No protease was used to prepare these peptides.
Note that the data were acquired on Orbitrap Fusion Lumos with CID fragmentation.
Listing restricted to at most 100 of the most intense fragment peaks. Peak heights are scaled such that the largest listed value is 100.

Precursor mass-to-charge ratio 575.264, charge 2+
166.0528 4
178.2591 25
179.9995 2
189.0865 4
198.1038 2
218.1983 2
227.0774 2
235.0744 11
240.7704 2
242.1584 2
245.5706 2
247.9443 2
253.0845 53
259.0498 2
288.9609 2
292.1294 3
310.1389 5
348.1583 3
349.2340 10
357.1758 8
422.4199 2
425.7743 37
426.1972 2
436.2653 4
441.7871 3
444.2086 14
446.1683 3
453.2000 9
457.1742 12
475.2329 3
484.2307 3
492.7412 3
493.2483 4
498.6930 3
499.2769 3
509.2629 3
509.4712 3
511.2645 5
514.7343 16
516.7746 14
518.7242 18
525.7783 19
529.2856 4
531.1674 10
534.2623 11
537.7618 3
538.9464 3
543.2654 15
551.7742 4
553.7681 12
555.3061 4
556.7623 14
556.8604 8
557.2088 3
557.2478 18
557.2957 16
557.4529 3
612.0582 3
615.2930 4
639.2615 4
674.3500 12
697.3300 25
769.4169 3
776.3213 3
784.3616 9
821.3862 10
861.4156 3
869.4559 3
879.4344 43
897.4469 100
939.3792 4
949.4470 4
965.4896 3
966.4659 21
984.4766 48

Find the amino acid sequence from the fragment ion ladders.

Precursor m/z 575.264, charge 2+, neutral mass 1148.513 Da.

Stepping through the y ions from the C-terminus, beginning from water plus a proton (19.018):
y1 166.0528: +147.0350 = M(+15.99)
y2 253.0845: +87.0317 = S
y4 453.2000: +200.1155 = possibly L/I + S, or T + V
y 639.2615: +186.0615 = possibly W, or A + D, or E + G
y 776.3213: +137.0598 = H
y 939.3792: +163.0579 = Y
Beyond the last y ion, up to the whole peptide (MH+): 210.14 = possibly L/I + P

The b ions, taken from the N-terminus, build up from a proton (1.007):
b 511.2645: +510.2572 = unidentified residues
b 697.3300: +186.0655 = possibly W, or A + D, or E + G
b 784.3616: +87.0316 = S
b 897.4469: +113.0853 = L/I
b 984.4766: +87.0297 = S
Difference between MH+ less water and the last b ion: 147.03 = M(+15.99)

From these steps alone: [210.14]YH[186.0655]SLSM[Oxidation]. L stands for leucine or isoleucine, which have the same mass.

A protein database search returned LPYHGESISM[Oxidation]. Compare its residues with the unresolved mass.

LP weighs 210.137, for the gap of 210.14.
GE weighs 186.064, for the gap of 186.0655.
Its calculated mass is 1148.517 Da, and the precursor gives 1148.513.

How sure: almost certain
Peaks accounted for:
| m/z | ion |
|---|---|
| 166.0528 | y1 +M[Oxidation] |
| 253.0845 | y2 +S |
| 453.2000 | y4 +SI |
| 639.2615 | y6 +GE |
| 776.3213 | y7 +H |
| 939.3792 | y8 +Y |
| 518.7242 | y9²⁺ +P |
| 511.2645 | b4 |
| 697.3300 | b6 +GE |
| 784.3616 | b7 +S |
| 897.4469 | b8 +I |
| 984.4766 | b9 +S |
| 492.7412 | b9²⁺ |
| 189.0865 | y2-CH4SO |
| 235.0744 | y2-H2O |
| 348.1583 | y3-H2O |
| 879.4344 | b8-H2O |
| 966.4659 | b9-H2O |
| 543.2654 | precursor-CH4SO²⁺ |